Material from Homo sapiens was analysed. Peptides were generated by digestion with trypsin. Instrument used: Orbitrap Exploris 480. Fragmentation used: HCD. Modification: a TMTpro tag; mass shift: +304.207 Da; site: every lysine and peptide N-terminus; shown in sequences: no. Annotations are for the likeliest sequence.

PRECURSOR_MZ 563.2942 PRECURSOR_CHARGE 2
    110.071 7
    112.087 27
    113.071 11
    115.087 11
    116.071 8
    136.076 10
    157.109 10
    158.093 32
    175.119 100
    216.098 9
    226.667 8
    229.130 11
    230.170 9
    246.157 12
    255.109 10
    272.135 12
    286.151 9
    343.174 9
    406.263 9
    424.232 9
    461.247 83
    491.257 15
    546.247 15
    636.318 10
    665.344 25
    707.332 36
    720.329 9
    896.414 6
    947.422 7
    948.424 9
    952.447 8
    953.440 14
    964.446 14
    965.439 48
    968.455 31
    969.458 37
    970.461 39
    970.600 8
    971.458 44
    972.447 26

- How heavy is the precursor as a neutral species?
  A neutral mass of 1124.574 Da follows from (m/z − 1.00728) × 2.

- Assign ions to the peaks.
  175.12 -> y1 | 461.25 -> y4 | 158.09 -> y1-NH3 | 112.09 -> R-NH3 immonium | 665.34 -> b4 | 246.16 -> y2 | 229.13 -> y2-NH3 | 157.11 -> y1-H2O | 720.33 -> y7 | 343.17 -> y3-NH3 | 406.26 -> b1

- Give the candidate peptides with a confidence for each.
  TSGDTNAR
P(correct): 0.99

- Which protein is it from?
  Nuclear pore complex protein Nup93 (NUP93, Q8N1F7), residues 803 to 810.

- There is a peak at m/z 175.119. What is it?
  m/z: 175.119 | Ion: y1 | Description: the last residue (R), charge 1+